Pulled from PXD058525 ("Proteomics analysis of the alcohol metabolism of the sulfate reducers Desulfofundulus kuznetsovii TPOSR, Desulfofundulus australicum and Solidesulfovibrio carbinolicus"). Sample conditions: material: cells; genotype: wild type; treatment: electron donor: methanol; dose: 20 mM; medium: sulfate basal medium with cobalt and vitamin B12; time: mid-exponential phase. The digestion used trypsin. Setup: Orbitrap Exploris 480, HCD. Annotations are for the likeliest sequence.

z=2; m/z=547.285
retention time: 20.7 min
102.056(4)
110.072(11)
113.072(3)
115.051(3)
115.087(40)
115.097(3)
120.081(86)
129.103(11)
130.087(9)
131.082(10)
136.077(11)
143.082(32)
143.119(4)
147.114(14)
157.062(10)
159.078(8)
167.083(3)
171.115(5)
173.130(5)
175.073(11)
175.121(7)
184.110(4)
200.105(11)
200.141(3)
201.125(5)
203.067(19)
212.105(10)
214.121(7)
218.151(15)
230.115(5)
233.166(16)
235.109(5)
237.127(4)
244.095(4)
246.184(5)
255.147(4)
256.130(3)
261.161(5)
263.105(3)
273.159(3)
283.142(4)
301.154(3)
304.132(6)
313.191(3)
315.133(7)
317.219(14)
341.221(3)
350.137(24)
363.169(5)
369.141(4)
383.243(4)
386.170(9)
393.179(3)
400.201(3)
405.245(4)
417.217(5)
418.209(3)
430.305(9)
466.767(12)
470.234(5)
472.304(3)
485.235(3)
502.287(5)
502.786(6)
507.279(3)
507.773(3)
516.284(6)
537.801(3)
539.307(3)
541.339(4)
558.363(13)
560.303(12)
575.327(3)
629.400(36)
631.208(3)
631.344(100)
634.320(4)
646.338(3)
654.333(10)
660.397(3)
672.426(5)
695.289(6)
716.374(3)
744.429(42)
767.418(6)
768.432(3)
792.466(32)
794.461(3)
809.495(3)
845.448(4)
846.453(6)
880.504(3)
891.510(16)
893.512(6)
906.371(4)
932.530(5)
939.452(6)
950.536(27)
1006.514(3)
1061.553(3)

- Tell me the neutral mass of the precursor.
  M = (m/z − 1.00728) × 2 = 1092.555 Da.

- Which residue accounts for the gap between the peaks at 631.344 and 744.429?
  It works out to 113.085, which fits leucine or isoleucine (L/I) (residue mass 113.084).

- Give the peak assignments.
  102.056	imm(E)
120.081	imm(F)
129.103	y1-H2O
130.087	y1-NH3
147.114	y1
175.073	a2
203.067	b2
246.184	y2
315.133	internal ANE
317.219	y3
350.137	b3
386.170	internal ANEA
560.303	y5
631.344	y6
744.429	y7
891.510	y8
1006.514	y9

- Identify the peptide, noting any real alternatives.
  SDFIANEAVK (0.99)
Probable co-eluting peptide: AAGTYAQLVAK, charge 2, m/z 546.81; its peaks: b2 143.082, b3 200.105, y2 218.151, b4 301.154, y4 430.305, y5 558.363, y6 629.400, y7 792.466, y8 893.512, y9 950.536